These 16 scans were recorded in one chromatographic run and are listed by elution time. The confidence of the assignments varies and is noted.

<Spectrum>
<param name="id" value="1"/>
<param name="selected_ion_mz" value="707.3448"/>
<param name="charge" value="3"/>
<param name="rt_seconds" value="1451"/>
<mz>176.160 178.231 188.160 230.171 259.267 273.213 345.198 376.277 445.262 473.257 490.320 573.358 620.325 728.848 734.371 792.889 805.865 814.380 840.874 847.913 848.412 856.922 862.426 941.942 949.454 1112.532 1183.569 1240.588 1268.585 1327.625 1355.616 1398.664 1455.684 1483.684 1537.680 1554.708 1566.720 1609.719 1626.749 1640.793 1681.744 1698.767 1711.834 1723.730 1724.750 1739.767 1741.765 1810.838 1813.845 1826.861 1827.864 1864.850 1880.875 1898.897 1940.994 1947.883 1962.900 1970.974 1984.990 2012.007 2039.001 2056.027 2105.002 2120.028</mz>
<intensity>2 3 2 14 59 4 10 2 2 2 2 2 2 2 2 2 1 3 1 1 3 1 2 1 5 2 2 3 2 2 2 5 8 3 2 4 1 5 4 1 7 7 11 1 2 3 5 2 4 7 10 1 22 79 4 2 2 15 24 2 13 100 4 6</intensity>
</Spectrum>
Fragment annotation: none made
Potential peptides: no reliable match
Neutral mass: 2119.013 Da

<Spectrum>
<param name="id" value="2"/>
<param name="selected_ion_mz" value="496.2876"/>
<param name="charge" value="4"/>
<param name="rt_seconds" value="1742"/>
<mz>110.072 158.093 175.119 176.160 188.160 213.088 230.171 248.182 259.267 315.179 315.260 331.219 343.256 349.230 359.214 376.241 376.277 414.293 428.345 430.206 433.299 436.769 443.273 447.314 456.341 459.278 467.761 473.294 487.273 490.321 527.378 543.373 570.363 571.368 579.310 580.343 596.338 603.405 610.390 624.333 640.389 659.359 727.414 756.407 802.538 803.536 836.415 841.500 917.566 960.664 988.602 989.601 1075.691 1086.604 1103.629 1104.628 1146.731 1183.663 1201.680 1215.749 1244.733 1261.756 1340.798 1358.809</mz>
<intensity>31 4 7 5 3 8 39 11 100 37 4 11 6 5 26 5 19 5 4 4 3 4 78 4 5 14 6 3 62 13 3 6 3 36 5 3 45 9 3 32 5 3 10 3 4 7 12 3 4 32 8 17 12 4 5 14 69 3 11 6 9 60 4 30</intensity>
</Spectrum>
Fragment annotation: 376.277 = y1, 490.321 = y2, 603.405 = y3, 960.664 = y4, 1075.691 = y5, 1146.731 = y6, 1261.756 = y7, 1358.809 = y8, 359.214 = b1, 487.273 = b2, 624.333 = b3, 836.415 = b5, 473.294 = y2-17, 1244.733 = y7-17, 1340.798 = y8-18, 331.219 = a1, 459.278 = a2, 596.338 = a3, 213.088 = internal PN(+0.98), 659.359 = internal N(+0.98)ADK(+229.16), 756.407 = internal PN(+0.98)ADK(+229.16), 110.072 = Imm-H, 230.171 = intact tag
Potential peptides:
- (+229.16)-EQHPN(+0.98)ADK(+229.16)LNK(+229.16) (98%)
From protein: Phenylalanine--tRNA ligase beta subunit (pheT, P17922)
Species: Bacillus subtilis
Neutral mass: 1981.121 Da

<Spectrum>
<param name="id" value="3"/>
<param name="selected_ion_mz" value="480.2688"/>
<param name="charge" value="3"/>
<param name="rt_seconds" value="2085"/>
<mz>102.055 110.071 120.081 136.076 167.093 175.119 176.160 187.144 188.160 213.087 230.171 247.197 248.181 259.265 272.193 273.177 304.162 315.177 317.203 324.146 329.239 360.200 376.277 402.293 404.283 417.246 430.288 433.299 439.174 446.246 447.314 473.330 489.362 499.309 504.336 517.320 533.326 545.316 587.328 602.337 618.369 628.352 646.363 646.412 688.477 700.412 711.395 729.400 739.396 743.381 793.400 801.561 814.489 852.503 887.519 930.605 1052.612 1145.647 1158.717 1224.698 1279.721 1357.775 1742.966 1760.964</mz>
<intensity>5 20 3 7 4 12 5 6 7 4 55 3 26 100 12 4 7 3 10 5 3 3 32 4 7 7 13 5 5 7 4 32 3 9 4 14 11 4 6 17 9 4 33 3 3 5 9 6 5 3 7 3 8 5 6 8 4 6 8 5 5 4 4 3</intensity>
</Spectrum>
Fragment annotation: 175.119 = y1, 360.200 = y4, 587.328 = y6, 700.412 = y7, 317.203 = b1, 446.246 = b2, 545.316 = b3, 602.337 = b4, 739.396 = b5, 517.320 = a3, 102.055 = Imm-E, 110.071 = Imm-H, 230.171 = intact tag
Potential peptides:
- (+229.16)-SEVGHLNIGAGR (95%)
From protein: 2,3-bisphosphoglycerate-independent phosphoglycerate mutase (gpmI, P39773)
Species: Bacillus subtilis
Neutral mass: 1437.785 Da

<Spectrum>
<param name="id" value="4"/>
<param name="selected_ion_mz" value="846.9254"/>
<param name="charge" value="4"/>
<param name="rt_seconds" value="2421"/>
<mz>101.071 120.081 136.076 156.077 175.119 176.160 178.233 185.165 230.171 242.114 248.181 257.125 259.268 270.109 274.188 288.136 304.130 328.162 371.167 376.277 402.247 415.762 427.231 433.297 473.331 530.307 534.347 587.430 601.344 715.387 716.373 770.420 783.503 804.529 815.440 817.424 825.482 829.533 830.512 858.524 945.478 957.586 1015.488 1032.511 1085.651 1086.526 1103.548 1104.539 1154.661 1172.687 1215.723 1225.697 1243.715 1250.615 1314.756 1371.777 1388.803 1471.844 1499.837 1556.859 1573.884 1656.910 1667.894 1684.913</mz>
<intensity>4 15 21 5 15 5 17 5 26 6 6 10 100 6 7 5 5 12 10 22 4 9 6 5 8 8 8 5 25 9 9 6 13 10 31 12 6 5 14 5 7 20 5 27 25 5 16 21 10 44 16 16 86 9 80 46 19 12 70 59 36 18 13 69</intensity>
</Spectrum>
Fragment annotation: 175.119 = y1, 274.188 = y2, 402.247 = y3, 530.307 = y4, 601.344 = y5, 715.387 = y6, 945.478 = y8, 1032.511 = y9, 1103.548 = y10, 1250.615 = y11, 587.430 = b1, 829.533 = b3, 957.586 = b4, 1085.651 = b5, 1172.687 = b6, 1243.715 = b7, 1015.488 = y9-17, 1086.526 = y10-17, 1215.723 = a7, 328.162 = internal AQQ, 371.167 = internal QNQ, 427.231 = internal AQQV, 101.071 = Imm-Q, 120.081 = Imm-F, 230.171 = intact tag
Potential peptides:
- (+229.16)-K(+229.16)QNQQSASGQGQFGTEFASETNAQQVR (75%)
Neutral mass: 3383.672 Da

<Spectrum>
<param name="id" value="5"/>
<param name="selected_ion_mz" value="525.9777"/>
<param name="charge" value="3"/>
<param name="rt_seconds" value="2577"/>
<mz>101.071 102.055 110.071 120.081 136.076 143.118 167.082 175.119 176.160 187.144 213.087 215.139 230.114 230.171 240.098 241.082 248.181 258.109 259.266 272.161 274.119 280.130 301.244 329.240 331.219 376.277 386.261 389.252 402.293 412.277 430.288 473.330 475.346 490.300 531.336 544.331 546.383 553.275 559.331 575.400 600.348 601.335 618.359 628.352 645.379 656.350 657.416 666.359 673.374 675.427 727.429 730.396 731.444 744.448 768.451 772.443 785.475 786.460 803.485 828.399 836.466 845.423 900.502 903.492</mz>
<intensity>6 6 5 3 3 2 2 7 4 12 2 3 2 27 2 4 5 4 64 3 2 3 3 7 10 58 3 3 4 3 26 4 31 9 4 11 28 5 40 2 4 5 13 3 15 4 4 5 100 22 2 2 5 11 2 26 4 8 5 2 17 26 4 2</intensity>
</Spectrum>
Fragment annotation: 376.277 = y1, 475.346 = y2, 546.383 = y3, 675.427 = y4, 803.485 = y5, 331.219 = b1, 430.288 = b2, 559.331 = b3, 673.374 = b4, 772.443 = b5, 900.502 = b6, 657.416 = y4-18, 785.475 = y5-18, 786.460 = y5-17, 412.277 = b2-18, 656.350 = b4-17, 402.293 = a2, 531.336 = a3, 645.379 = a4, 744.448 = a5, 230.114 = internal QE-28, 240.098 = internal QE-18, 258.109 = internal QE, 101.071 = Imm-Q, 102.055 = Imm-E, 230.171 = intact tag
Potential peptides:
- (+229.16)-TVENVQEAVK(+229.16) at M+1 (99%)
From protein: Gamma-glutamyl phosphate reductase (proA, P39821)
Species: Bacillus subtilis
Neutral mass: 1574.911 Da (M+1 peak)

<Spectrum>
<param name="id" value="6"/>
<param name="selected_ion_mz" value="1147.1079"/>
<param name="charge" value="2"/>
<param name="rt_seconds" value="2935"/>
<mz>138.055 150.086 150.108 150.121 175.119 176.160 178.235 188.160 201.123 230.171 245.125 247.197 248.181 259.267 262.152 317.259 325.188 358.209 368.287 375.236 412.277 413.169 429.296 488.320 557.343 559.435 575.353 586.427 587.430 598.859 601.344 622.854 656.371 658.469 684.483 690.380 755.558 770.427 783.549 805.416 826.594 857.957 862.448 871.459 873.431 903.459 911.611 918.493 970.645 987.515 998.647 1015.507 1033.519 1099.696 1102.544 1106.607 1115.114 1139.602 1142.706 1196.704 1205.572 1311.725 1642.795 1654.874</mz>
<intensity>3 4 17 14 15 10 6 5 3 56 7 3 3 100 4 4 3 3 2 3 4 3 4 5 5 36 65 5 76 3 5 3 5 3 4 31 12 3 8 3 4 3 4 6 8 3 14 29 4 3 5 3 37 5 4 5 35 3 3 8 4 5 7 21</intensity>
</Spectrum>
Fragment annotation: 175.119 = y1, 262.152 = y2, 375.236 = y3, 488.320 = y4, 575.353 = y5, 690.380 = y6, 918.493 = y8, 1033.519 = y9, 587.430 = b1, 684.483 = b2, 783.549 = b3, 911.611 = b4, 998.647 = b5, 903.459 = b12^2, 245.125 = y2-17, 358.209 = y3-17, 557.343 = y5-18, 1015.507 = y9-18, 1642.795 = y15-64, 1196.704 = b7-64, 1654.874 = b11-64, 559.435 = a1, 755.558 = a3, 970.645 = a5, 1115.114 = prec-64^2, 201.123 = internal SI, 325.188 = internal PVQ, 230.171 = intact tag
Potential peptides:
- (+229.16)-K(+229.16)PVQSM(+15.99)N(+0.98)DIDDSIISR (90%)
From protein: Spore coat protein F-like protein YhcQ (yhcQ, P54601)
Species: Bacillus subtilis
Neutral mass: 2292.201 Da

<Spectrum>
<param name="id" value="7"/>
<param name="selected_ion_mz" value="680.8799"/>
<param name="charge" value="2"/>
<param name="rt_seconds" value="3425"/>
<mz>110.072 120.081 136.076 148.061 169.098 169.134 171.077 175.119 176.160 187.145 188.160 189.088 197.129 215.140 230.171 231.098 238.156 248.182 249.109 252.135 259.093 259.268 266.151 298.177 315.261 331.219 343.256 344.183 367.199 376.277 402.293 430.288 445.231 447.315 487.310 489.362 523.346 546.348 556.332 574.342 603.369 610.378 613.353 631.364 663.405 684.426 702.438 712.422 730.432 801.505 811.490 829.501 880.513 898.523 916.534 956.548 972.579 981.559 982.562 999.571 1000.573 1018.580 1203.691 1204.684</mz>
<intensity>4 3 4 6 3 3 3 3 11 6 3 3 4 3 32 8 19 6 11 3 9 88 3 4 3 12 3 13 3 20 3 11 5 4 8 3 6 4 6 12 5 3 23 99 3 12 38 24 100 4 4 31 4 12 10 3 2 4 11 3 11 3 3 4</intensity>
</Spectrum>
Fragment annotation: 148.061 = y1, 249.109 = y2, 445.231 = y4, 331.219 = b1, 430.288 = b2, 487.310 = b3, 574.342 = b4, 631.364 = b5, 730.432 = b6, 829.501 = b7, 916.534 = b8, 999.571 = b9, 231.098 = y2-18, 344.183 = y3-18, 556.332 = b4-18, 613.353 = b5-18, 712.422 = b6-18, 811.490 = b7-18, 898.523 = b8-18, 981.559 = b9-18, 402.293 = a2, 546.348 = a4, 603.369 = a5, 702.438 = a6, 801.505 = a7, 169.134 = internal T(-18.01)I-28, 171.077 = internal ST(-18.01), 187.145 = internal IT-28, 197.129 = internal T(-18.01)I, 215.140 = internal IT, 298.177 = internal T(-18.01)IT, 230.171 = intact tag
Potential peptides:
- (+229.16)-TVGSGVVST(-18.01)ITE (75%)
- (+229.16)-TVGSGVVS(-18.01)TITE (10%)
From protein: Elongation factor Tu (tuf, P33166)
Species: Bacillus subtilis
Neutral mass: 1359.745 Da

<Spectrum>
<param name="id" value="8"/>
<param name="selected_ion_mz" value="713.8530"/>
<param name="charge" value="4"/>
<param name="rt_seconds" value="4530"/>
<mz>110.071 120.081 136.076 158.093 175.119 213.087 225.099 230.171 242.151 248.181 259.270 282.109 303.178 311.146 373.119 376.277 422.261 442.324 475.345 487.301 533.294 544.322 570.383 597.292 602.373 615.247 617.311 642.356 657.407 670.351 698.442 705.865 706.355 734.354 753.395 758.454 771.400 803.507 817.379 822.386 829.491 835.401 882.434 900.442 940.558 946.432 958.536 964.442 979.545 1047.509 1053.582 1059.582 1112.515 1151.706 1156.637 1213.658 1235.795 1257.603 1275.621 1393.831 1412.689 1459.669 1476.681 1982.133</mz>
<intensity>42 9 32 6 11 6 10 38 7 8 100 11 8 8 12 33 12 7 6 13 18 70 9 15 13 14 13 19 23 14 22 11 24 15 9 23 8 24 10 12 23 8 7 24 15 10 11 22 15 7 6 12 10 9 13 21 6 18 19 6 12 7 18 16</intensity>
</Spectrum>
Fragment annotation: 175.119 = y1, 303.178 = y3, 487.301 = y5, 544.322 = y6, 657.407 = y7, 758.454 = y8, 829.491 = y9, 958.536 = y10, 1059.582 = y11, 1156.637 = y12, 1213.658 = y13, 597.292 = b3, 734.354 = b4, 835.401 = b5, 964.442 = b6, 1476.681 = b10, 1275.621 = b21^2, 158.093 = y1-17, 533.294 = b3-64, 670.351 = b4-64, 771.400 = b5-64, 900.442 = b6-64, 946.432 = b6-18, 1047.509 = b7-64, 1412.689 = b10-64, 1459.669 = b10-17, 706.355 = a4, 242.151 = internal IGA, 110.071 = Imm-H, 120.081 = Imm-F, 136.076 = Imm-Y, 230.171 = intact tag
Potential peptides:
- (+229.16)-M(+15.99)YGHTEFIN(+0.98)HYGPTEATIGAIAGR (85%)
From protein: Surfactin synthase subunit 2 (srfAB, Q04747)
Species: Bacillus subtilis
Neutral mass: 2851.383 Da

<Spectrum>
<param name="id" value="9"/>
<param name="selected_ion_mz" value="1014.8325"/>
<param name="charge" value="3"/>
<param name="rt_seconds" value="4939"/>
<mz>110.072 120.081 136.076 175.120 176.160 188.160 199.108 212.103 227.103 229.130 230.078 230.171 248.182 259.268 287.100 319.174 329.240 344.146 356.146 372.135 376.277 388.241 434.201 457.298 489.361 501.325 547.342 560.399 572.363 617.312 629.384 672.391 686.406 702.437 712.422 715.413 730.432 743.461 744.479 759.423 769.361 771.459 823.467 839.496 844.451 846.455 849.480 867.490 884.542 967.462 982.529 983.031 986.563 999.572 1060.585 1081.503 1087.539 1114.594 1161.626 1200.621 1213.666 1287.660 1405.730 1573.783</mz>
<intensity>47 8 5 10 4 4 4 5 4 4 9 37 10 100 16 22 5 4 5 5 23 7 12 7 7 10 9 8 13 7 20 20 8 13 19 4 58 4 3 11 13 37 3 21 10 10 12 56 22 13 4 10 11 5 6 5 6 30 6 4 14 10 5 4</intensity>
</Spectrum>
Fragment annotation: 175.120 = y1, 388.241 = b2, 501.325 = b3, 572.363 = b4, 629.384 = b5, 730.432 = b6, 867.490 = b7, 1161.626 = b9, 229.130 = y2-17, 715.413 = y7-64, 844.451 = y8-64, 1087.539 = y10-64, 1200.621 = y11-64, 1287.660 = y12-64, 712.422 = b6-18, 849.480 = b7-18, 702.437 = a6, 839.496 = a7, 110.072 = Imm-H, 120.081 = Imm-F, 230.171 = intact tag
Potential peptides:
- (+229.16)-GTIAGTHFFQN(+0.98)GEVSIQDESSM(+15.99)LVAR at M+2 (70%)
Neutral mass: 3041.476 Da (M+2 peak)

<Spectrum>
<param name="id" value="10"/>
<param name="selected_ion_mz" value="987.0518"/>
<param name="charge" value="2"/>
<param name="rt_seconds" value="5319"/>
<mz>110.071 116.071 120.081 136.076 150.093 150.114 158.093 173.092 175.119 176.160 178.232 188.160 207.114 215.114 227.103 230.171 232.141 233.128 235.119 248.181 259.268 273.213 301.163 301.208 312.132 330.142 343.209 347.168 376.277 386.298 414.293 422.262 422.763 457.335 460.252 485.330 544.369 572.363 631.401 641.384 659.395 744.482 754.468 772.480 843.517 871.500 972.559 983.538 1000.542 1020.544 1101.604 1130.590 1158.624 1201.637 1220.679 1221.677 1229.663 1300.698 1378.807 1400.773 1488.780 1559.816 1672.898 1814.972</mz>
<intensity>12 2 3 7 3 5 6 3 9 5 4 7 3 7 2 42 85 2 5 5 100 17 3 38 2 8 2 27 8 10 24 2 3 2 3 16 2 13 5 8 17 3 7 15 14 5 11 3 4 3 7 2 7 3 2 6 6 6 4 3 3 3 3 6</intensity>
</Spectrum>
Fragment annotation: 175.119 = y1, 232.141 = y2, 347.168 = y3, 460.252 = y4, 871.500 = y9, 1000.542 = y10, 301.208 = b1, 414.293 = b2, 485.330 = b3, 572.363 = b4, 659.395 = b5, 772.480 = b6, 843.517 = b7, 972.559 = b8, 1101.604 = b9, 1158.624 = b10, 1229.663 = b11, 1300.698 = b12, 158.093 = y1-17, 215.114 = y2-17, 330.142 = y3-17, 641.384 = b5-18, 754.468 = b6-18, 273.213 = a1, 386.298 = a2, 457.335 = a3, 544.369 = a4, 631.401 = a5, 744.482 = a6, 230.171 = intact tag
Potential peptides:
- (+229.16)-AIASSLAEEGAAVIIN(+0.98)GR at M+1 (90%)
From protein: Uncharacterized oxidoreductase YvaG (yvaG, O32229)
Species: Bacillus subtilis
Neutral mass: 1972.089 Da (M+1 peak)

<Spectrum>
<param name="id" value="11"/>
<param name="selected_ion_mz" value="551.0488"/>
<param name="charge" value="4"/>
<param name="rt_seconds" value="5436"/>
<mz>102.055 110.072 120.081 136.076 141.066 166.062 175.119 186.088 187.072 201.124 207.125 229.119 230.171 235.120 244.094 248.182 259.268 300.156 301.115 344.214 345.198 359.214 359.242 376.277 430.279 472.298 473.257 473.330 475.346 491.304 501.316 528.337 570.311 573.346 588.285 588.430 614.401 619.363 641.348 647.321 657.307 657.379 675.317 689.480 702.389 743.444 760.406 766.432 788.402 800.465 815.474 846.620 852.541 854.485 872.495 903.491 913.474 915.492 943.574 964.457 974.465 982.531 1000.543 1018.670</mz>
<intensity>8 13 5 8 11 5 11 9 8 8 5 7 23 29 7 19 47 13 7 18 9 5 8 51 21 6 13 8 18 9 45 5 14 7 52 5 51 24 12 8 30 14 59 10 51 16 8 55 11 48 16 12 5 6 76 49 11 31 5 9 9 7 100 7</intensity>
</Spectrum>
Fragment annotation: 376.277 = y1, 491.304 = y2, 619.363 = y3, 766.432 = y4, 903.491 = y5, 1000.543 = y6, 345.198 = b1, 473.257 = b2, 588.285 = b3, 675.317 = b4, 788.402 = b5, 974.465 = b7, 982.531 = y6-18, 657.307 = b4-18, 647.321 = a4, 760.406 = a5, 300.156 = internal LAD, 110.072 = Imm-H, 120.081 = Imm-F, 230.171 = intact tag
Potential peptides:
- (+229.16)-DQDSLADIIPHFQDK(+229.16) at M+1 (99%)
From protein: Small ribosomal subunit biogenesis GTPase RsgA (rsgA, O34530)
Species: Bacillus subtilis
Neutral mass: 2200.166 Da (M+1 peak)

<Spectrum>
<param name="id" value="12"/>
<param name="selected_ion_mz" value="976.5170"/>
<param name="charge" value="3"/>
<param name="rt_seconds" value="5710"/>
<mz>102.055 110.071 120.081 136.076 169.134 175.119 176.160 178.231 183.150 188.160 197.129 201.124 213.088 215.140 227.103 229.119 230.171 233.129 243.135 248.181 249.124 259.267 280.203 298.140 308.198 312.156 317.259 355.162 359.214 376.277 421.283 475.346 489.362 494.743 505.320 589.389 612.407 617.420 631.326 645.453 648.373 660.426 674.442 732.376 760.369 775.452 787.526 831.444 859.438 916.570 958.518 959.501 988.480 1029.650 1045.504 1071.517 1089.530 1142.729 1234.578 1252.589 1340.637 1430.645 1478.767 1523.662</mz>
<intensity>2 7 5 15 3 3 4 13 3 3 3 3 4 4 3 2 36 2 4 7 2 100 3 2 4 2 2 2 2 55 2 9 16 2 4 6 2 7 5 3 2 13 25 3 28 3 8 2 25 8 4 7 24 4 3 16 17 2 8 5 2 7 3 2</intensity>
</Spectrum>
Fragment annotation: 376.277 = y1, 489.362 = y2, 617.420 = y3, 674.442 = y4, 787.526 = y5, 916.570 = y6, 1029.650 = y7, 1142.729 = y8, 359.214 = b1, 631.326 = b4, 760.369 = b5, 859.438 = b6, 988.480 = b7, 1089.530 = b8, 1252.589 = b9, 1071.517 = b8-18, 1234.578 = b9-18, 1523.662 = b12-18, 732.376 = a5, 831.444 = a6, 201.124 = internal SI, 215.140 = internal IE-28, 229.119 = internal EV, 243.135 = internal IE, 102.055 = Imm-E, 136.076 = Imm-Y, 230.171 = intact tag
Potential peptides:
- (+229.16)-ESGQEVETYSDSIELIELGQIK(+229.16) at M+2 (99%)
From protein: DNA polymerase/3'-5' exonuclease PolX (polX, P94544)
Species: Bacillus subtilis
Neutral mass: 2926.529 Da (M+2 peak)

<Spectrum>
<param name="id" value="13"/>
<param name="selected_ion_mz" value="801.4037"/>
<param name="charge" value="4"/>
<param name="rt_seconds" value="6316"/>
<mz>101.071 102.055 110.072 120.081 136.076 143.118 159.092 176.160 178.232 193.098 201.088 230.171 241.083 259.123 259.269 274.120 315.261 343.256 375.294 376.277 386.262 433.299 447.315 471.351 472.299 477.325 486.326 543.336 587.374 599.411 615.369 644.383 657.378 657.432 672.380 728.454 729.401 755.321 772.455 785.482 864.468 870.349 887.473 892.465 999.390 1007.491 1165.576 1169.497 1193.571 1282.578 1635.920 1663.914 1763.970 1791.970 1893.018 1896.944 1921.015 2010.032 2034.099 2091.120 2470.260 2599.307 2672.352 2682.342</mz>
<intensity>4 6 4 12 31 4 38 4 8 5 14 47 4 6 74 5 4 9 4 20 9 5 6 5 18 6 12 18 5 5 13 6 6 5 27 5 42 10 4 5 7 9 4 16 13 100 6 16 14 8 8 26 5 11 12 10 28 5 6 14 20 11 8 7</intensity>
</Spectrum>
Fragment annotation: 241.083 = y2, 755.321 = y7, 870.349 = y8, 999.390 = y9, 1169.497 = y11, 1282.578 = y12, 1896.944 = y15, 2010.032 = y16, 343.256 = b1, 472.299 = b2, 543.336 = b3, 672.380 = b4, 729.401 = b5, 892.465 = b6, 1007.491 = b7, 1193.571 = b8, 1663.914 = b10, 1791.970 = b11, 1921.015 = b12, 2034.099 = b13, 2091.120 = b14, 315.261 = a1, 644.383 = a4, 864.468 = a6, 1165.576 = a8, 1635.920 = a10, 1763.970 = a11, 1893.018 = a12, 201.088 = internal EA, 471.351 = internal IK(+229.16), 486.326 = internal K(+229.16)Q, 599.411 = internal IK(+229.16)Q, 615.369 = internal K(+229.16)QE, 657.432 = internal WIK(+229.16), 728.454 = internal IK(+229.16)QE, 772.455 = internal DWIK(+229.16), 101.071 = Imm-Q, 102.055 = Imm-E, 136.076 = Imm-Y, 159.092 = Imm-W, 230.171 = intact tag
Potential peptides:
- (+229.16)-LEAEGYDWIK(+229.16)QELGIEDETVGQEA + a sodium ion in place of a proton (+21.982 Da) (site open) (90%)
From protein: Vegetative protein 296 (sufC, P80866)
Species: Bacillus subtilis
Neutral mass: 3201.586 Da

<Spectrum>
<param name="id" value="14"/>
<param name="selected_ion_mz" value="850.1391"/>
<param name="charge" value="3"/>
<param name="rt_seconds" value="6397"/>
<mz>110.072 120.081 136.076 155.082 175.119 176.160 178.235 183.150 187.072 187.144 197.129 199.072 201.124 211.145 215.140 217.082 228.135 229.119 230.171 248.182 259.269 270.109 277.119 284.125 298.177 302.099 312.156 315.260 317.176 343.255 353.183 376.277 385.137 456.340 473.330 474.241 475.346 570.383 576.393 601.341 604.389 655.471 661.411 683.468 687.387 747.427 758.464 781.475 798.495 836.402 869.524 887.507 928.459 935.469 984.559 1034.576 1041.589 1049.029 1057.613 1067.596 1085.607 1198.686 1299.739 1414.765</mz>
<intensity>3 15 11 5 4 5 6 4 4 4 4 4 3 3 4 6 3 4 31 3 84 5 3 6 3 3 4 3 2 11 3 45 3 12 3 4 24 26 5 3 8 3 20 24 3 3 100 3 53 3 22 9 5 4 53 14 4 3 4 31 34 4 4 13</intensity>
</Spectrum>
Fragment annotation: 376.277 = y1, 475.346 = y2, 604.389 = y3, 661.411 = y4, 758.464 = y5, 887.507 = y6, 1034.576 = y7, 343.255 = b1, 456.340 = b2, 570.383 = b3, 683.468 = b4, 798.495 = b5, 869.524 = b6, 984.559 = b7, 1085.607 = b8, 1198.686 = b9, 1299.739 = b10, 1414.765 = b11, 781.475 = b5-17, 1067.596 = b8-18, 315.260 = a1, 655.471 = a4, 1057.613 = a8, 155.082 = internal PG, 187.072 = internal DA, 187.144 = internal TL-28, 197.129 = internal TL-18, 199.072 = internal DT-18, 201.124 = internal ID-28, 215.140 = internal TL, 217.082 = internal DT, 228.135 = internal LN, 229.119 = internal ID, 277.119 = internal FE, 284.125 = internal EPG, 302.099 = internal DAD, 120.081 = Imm-F, 230.171 = intact tag
Potential peptides:
- (+229.16)-LLNIDADTLTDVFEPGEVK(+229.16) at M+1 (99%)
From protein: tRNA (guanine-N(7)-)-methyltransferase (trmB, O34522)
Species: Bacillus subtilis
Neutral mass: 2547.395 Da (M+1 peak)

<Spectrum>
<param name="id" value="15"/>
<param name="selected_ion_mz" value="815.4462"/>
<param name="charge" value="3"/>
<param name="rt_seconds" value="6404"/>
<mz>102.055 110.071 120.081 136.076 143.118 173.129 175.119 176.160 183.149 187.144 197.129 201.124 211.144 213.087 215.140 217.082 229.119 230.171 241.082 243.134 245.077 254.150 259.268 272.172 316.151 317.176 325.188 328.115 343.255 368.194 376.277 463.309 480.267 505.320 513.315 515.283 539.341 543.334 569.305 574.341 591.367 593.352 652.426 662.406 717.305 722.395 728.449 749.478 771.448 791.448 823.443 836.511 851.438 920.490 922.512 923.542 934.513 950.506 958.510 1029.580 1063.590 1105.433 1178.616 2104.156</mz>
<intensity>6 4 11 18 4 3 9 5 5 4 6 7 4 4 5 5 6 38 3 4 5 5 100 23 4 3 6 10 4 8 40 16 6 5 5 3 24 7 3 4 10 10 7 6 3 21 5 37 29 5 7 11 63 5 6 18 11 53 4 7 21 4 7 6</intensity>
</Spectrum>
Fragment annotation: 376.277 = y1, 539.341 = y2, 652.426 = y3, 749.478 = y4, 836.511 = y5, 923.542 = y6, 480.267 = b2, 593.352 = b3, 722.395 = b4, 851.438 = b5, 950.506 = b6, 1063.590 = b7, 1178.616 = b8, 823.443 = a5, 922.512 = a6, 173.129 = internal LS-28, 183.149 = internal PL-28, 187.144 = internal TL-28, 197.129 = internal TL-18, 201.124 = internal LS, 211.144 = internal PL, 215.140 = internal TL, 217.082 = internal N(+0.98)E-28, 229.119 = internal EV, 243.134 = internal LE, 245.077 = internal N(+0.98)E, 102.055 = Imm-E, 136.076 = Imm-Y, 230.171 = intact tag
Potential peptides:
- (+229.16)-SYLEEVIN(+0.98)ETLSSPLYK(+229.16) (98%)
From protein: Spore germination protein GerD (gerD, P16450)
Species: Bacillus subtilis
Neutral mass: 2443.317 Da

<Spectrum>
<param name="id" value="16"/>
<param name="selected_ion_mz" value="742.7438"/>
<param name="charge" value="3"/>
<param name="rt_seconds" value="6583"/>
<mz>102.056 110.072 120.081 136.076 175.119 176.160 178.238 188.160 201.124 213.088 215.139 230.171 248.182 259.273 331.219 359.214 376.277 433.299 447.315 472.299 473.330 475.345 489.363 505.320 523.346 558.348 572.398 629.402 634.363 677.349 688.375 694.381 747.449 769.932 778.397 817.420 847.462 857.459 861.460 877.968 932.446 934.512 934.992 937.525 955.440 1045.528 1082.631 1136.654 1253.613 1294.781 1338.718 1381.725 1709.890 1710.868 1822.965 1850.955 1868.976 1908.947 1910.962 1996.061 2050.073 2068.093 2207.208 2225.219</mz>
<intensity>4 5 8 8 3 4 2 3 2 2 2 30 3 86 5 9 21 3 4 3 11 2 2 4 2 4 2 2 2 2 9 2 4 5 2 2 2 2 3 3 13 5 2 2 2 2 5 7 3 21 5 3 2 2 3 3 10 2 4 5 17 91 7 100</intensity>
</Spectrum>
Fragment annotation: none made
Potential peptides: unassigned
Neutral mass: 2225.210 Da

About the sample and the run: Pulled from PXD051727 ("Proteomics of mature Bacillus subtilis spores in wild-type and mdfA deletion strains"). The origin of the sample is Bacillus subtilis PY79. The sample: strain: PY79; material: mature spores; extract: high pH reversed-phase peptide fraction; fraction: 3. The digestion used trypsin. Which instrument? Orbitrap Fusion.